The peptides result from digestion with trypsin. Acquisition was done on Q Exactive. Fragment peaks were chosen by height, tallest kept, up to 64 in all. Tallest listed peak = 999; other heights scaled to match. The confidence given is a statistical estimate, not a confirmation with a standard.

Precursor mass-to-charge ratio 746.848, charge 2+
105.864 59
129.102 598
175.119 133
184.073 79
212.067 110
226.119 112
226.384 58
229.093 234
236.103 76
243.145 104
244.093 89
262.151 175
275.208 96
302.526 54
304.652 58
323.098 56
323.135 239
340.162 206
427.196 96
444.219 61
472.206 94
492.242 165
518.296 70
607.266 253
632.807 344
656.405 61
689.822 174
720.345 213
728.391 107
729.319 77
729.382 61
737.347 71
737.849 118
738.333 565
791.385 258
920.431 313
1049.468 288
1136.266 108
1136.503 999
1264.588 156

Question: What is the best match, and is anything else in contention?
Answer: NNKSEEAIDTESR [99%]

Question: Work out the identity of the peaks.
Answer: 175.119: y1, 212.067: b2-17, 229.093: b2, 243.145: internal NK, 262.151: y2, 340.162: b3-17, 427.196: b4-17, 444.219: b4, 492.242: y4, 607.266: y5, 632.807: y11^2+, 689.822: y12^2+, 720.345: y6, 737.849: precursor-18^2+, 738.333: precursor-17^2+, 791.385: y7, 920.431: y8, 1049.468: y9, 1136.503: y10, 1264.588: y11

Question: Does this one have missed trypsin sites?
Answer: Missed cleavages: 1; C-terminal to K3.

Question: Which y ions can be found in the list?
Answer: y1, y2, y4, y5, y6, y7, y8, y9, y10, y11 and y12.

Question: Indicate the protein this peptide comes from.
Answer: Spindle and kinetochore-associated protein 3 (SKA3, Q8IX90, Homo sapiens), residues 245 to 257.

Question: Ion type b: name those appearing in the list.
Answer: b2 and b4.